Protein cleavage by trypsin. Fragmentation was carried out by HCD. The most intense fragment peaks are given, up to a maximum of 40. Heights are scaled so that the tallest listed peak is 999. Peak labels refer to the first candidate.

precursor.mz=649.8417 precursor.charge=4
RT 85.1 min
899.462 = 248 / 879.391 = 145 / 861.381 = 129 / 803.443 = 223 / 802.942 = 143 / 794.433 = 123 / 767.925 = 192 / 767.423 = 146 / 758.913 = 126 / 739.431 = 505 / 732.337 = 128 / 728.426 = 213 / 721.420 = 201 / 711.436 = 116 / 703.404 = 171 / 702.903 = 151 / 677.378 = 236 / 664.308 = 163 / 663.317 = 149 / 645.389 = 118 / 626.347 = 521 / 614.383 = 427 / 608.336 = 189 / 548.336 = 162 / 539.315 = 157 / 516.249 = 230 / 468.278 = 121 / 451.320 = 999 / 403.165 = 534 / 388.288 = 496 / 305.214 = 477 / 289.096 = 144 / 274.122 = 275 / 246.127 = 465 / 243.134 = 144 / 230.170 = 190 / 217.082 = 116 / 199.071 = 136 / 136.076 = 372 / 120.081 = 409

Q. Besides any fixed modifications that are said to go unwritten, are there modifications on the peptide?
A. Yes, it bears carbamidomethylation on C1, a TMTpro tag on K12 and a TMTpro tag on K16.

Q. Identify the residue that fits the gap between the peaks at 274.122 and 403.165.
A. The gap amounts to 129.043; the matching residue is glutamate (E) at residue mass 129.043.

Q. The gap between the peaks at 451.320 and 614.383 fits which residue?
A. The two peaks differ by 163.063; this matches tyrosine (Y), residue mass 163.063.

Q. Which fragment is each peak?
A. 120.081 (imm F); 136.076 (imm Y); 199.071 (int SE-H2O); 217.082 (int SE); 243.134 (int LE); 246.127 (a2); 274.122 (b2); 305.214 (cleaved tag); 403.165 (b3); 451.320 (y1); 516.249 (b4); 548.336 (int DK[TMTpro]); 614.383 (y2); 645.389 (y5²⁺); 663.317 (b5); 677.378 (int EDK[TMTpro]); 702.903 (y6²⁺); 703.404 (y6²⁺+i); 728.426 (y3); 732.337 (b6-H2O); 758.913 (y7-NH3²⁺); 767.423 (y7²⁺); 767.925 (y7²⁺+i); 794.433 (y8-NH3²⁺); 802.942 (y8²⁺); 803.443 (y8²⁺+i); 861.381 (b7-H2O); 879.391 (b7)

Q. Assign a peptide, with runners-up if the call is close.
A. C[Carbamidomethyl]LELFSELAEDK[TMTpro]ENYK[TMTpro], 99%

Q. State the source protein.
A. Heat shock protein HSP 90-beta (Hsp90ab1, P11499, Mus musculus), residues 412 to 427.

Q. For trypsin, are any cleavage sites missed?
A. Missed after K12; count 1.